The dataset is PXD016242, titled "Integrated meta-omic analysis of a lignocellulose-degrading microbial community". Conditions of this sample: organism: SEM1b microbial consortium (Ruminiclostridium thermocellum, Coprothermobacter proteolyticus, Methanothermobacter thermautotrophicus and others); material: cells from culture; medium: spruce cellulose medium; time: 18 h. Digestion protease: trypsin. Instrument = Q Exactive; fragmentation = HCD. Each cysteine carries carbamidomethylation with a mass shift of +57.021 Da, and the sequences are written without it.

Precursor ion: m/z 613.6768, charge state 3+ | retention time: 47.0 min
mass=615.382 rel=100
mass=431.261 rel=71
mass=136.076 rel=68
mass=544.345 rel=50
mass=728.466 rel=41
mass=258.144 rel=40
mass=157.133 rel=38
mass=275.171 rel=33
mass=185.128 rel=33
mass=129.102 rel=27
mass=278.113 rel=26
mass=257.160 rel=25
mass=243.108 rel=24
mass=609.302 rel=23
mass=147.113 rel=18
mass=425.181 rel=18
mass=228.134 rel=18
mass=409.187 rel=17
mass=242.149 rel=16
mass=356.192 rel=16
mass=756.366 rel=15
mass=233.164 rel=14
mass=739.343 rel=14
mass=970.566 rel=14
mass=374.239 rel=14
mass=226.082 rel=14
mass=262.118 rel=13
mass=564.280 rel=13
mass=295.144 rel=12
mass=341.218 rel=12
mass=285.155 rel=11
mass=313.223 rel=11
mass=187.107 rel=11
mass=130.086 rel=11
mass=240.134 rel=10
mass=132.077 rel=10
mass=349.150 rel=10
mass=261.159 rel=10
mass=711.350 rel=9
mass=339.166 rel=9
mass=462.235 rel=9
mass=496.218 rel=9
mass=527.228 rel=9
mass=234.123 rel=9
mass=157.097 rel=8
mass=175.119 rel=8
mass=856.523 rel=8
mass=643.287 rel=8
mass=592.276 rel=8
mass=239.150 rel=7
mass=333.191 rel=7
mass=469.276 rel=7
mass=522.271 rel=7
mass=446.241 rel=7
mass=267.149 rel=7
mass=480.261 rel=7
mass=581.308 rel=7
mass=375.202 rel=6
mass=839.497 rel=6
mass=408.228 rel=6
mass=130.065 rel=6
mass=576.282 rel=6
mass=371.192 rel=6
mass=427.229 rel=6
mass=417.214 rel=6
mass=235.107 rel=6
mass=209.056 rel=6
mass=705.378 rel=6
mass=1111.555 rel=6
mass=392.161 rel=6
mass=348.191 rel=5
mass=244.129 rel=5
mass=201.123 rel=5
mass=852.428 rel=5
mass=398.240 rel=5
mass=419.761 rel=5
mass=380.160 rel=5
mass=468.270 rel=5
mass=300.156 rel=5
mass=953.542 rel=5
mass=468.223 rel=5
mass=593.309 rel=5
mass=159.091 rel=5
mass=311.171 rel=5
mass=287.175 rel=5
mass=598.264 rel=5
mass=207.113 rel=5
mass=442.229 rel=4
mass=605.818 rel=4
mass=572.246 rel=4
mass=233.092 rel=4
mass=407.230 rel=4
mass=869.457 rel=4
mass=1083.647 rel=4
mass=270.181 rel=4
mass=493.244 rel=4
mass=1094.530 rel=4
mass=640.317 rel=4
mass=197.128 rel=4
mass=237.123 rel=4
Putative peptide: LAYNFFINQLAIGVQK (confident, 99%)
Modified residues: none; Theoretical neutral mass: 1838.0091 Da; Mass error: -0.3 ppm; Intensity explained: 79%; Protein match: Fe-S oxidoreductase (COPRO5265_1239, B5Y9U8); Neutral mass: 1838.009 Da; Order not fixed by the main ion series: L1-A2
Ions assigned:
m/z 129.102: y1-H2O
m/z 130.086: y1-NH3
m/z 136.076: Imm-Y
m/z 147.113: y1
m/z 157.097: GV internal
m/z 157.133: a2
m/z 185.128: b2
m/z 207.113: AY-CO internal
m/z 228.134: IN internal
m/z 233.164: FI-CO internal
m/z 234.123: NF-CO internal
m/z 235.107: AY internal
m/z 242.149: QL internal
m/z 243.108: NQ internal
m/z 257.160: y2-H2O
m/z 258.144: y2-NH3
m/z 261.159: FI internal
m/z 262.118: NF internal
m/z 267.149: FF-CO internal
m/z 270.181: IGV internal
m/z 275.171: y2
m/z 278.113: YN internal
m/z 285.155: GVQ internal
m/z 295.144: FF internal
m/z 341.218: AIGV internal
m/z 348.191: b3
m/z 349.150: AYN internal
m/z 356.192: INQ internal
m/z 374.239: y3
m/z 375.202: FIN internal
m/z 398.240: IGVQ internal
m/z 408.228: FFI internal
m/z 409.187: NFF internal
m/z 425.181: YNF internal
m/z 427.229: NQLA internal
m/z 431.261: y4
m/z 462.235: b4
m/z 469.276: INQL internal
m/z 496.218: AYNF internal
m/z 522.271: NFFI internal
m/z 544.345: y5
m/z 572.246: YNFF internal
m/z 581.308: a5
m/z 592.276: b5-NH3
m/z 609.302: b5
m/z 615.382: y6
m/z 728.466: y7
m/z 739.343: b6-NH3
m/z 756.366: b6
m/z 839.497: y8-NH3
m/z 852.428: b7-NH3
m/z 856.523: y8
m/z 869.457: b7
m/z 953.542: y9-NH3
m/z 970.566: y9
m/z 1083.647: y10
m/z 1094.530: b9-NH3
m/z 1111.555: b9